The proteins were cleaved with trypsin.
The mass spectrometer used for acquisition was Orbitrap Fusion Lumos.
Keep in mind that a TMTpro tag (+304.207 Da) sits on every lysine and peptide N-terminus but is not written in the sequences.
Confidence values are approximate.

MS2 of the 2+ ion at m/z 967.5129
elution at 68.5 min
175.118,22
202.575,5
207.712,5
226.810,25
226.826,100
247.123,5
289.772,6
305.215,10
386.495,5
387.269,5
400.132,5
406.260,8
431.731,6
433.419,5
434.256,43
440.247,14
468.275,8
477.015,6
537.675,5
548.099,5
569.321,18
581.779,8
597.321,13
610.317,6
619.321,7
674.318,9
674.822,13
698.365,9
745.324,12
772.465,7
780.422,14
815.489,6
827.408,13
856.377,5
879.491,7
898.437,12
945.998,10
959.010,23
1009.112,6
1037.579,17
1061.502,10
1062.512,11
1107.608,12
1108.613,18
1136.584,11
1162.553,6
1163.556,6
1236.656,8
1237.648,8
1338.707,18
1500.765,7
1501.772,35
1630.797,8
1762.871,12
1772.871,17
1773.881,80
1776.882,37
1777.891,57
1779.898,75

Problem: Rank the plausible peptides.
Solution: EYTEAYTNASLIVR
Probability correct: 99%

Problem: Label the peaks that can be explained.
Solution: 434.256 (b(1)), 959.010 (precursor-NH3++), 175.118 (y(1)), 569.321 (a(2)), 827.408 (b(4)), 597.321 (b(2)), 898.437 (b(5)), 1107.608 (y(10)), 1062.512 (b(6) 13C), 305.215 (whole tag), 1061.502 (b(6)), 698.365 (b(3)), 406.260 (a(1)), 1236.656 (y(11)), 772.465 (y(7)), 1500.765 (y(13)), 1163.556 (b(7) 13C), 1162.553 (b(7)), 610.317 (y(11)-NH3++), 387.269 (y(3))

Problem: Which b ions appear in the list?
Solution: b1, b2, b3, b4, b5, b6 and b7.

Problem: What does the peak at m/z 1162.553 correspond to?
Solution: The ion b(7) gives the peak at m/z 1162.553; it corresponds to the first 7 residues (EYTEAYT), charge 1+.

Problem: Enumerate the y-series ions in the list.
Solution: y1, y3, y7, y10, y11 and y13.

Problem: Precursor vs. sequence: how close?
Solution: The calculated m/z is 967.5132, so the error is -0.3 ppm.